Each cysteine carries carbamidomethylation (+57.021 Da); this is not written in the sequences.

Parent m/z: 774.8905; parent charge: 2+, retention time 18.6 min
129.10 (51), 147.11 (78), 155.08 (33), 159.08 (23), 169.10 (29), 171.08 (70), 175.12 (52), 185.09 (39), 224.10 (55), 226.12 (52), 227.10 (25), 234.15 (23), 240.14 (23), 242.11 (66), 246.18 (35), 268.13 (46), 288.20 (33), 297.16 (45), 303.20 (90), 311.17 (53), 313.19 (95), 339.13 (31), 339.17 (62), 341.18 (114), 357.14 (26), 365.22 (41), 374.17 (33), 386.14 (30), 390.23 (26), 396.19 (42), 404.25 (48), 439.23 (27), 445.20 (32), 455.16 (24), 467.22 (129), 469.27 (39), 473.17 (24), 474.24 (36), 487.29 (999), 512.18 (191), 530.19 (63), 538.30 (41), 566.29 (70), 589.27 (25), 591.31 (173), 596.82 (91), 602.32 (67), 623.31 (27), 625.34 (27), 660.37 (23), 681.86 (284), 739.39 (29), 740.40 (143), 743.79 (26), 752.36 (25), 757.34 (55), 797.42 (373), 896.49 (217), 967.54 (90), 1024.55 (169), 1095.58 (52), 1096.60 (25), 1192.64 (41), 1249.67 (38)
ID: GEP(+15.99)GPAGAVGP(+15.99)AGAVGPR (very low) / GEP(+15.99)GPAGAVGPAGAVGP(+15.99)R (very low)
Measured neutral mass: 1547.766 Da
Peak assignments, assuming the first:
175.12: y1
740.40: y8
797.42: y9
896.49: y10
967.54: y11
1024.55: y12
1095.58: y13
1192.64: y14
596.82: y14²⁺
1249.67: y15
625.34: y15²⁺
681.86: y16²⁺
357.14: b4
752.36: b9
339.13: b4-H2O
159.08: a2
226.12: int. GPA
242.11: int. GP(+15.99)A
268.13: int. P(+15.99)GP
297.16: int. PAGA
341.18: int. AVGP(+15.99)
396.19: int. P(+15.99)GPAG
467.22: int. P(+15.99)GPAGA

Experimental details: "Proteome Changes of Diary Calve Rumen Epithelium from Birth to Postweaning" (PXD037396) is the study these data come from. Species sampled: Bos taurus. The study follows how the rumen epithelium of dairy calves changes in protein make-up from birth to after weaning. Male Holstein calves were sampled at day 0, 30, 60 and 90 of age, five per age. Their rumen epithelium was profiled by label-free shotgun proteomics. Recorded for this sample: strain: Holstein; material: rumen epithelium. The sample was digested using trypsin. Mass spectrometer Q Exactive HF, fragmentation HCD.